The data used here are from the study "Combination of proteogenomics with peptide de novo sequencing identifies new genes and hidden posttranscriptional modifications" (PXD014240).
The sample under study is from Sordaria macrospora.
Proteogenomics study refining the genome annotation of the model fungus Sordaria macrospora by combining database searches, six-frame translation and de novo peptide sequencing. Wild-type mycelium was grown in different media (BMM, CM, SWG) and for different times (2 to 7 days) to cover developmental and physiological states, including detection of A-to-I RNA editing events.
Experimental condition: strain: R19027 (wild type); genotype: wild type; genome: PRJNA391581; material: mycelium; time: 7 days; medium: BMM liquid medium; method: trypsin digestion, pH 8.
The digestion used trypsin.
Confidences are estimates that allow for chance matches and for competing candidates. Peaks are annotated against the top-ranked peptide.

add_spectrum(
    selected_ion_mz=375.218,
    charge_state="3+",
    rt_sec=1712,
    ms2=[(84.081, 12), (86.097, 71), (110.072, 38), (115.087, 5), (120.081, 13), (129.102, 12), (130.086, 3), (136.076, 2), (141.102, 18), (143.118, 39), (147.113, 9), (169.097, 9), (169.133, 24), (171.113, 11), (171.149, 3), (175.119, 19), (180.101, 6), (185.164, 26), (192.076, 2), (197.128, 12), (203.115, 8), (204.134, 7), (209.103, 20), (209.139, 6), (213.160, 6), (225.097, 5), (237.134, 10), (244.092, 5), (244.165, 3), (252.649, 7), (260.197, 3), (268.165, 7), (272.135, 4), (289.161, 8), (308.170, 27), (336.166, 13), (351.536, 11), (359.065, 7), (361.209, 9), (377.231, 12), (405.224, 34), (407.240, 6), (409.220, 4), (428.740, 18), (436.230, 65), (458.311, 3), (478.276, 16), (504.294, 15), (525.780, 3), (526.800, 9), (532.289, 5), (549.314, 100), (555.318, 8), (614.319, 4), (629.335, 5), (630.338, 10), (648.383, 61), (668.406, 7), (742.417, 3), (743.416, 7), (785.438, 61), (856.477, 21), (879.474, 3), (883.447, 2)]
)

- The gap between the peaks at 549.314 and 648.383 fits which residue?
  The gap is 99.069, which matches valine (V), residue mass 99.068.

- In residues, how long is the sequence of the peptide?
  Residues: 10.

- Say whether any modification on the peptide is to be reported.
  No, nothing to report.

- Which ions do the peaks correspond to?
  y1 +R 175.119; y2 +N 289.161; y3 +F 436.230; y4 +L 549.314; y5 +V 648.383; y6 +H 785.438; y7 +A 856.477; y7^2 428.740; y8^2 +V 478.276; y9^2 +P 526.800; y9^3 351.536; b2 +AP 169.097; b3 +V 268.165; y2-NH3 272.135; y4-NH3 532.289; a2 141.102; int(VA-CO) 143.118; int(PV-CO) 169.133; int(VA) 171.113; int(VL-CO) 185.164; int(PV) 197.128; int(AH) 209.103; int(HV-CO) 209.139; int(VL) 213.160; int(HV) 237.134; int(VAH) 308.170; int(PVAH) 405.224; int(VAHV) 407.240; int(PVAHV) 504.294; imm(L/I) 86.097; imm(H) 110.072; imm(F) 120.081

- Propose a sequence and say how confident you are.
  - APVAHVLFNR - 0.99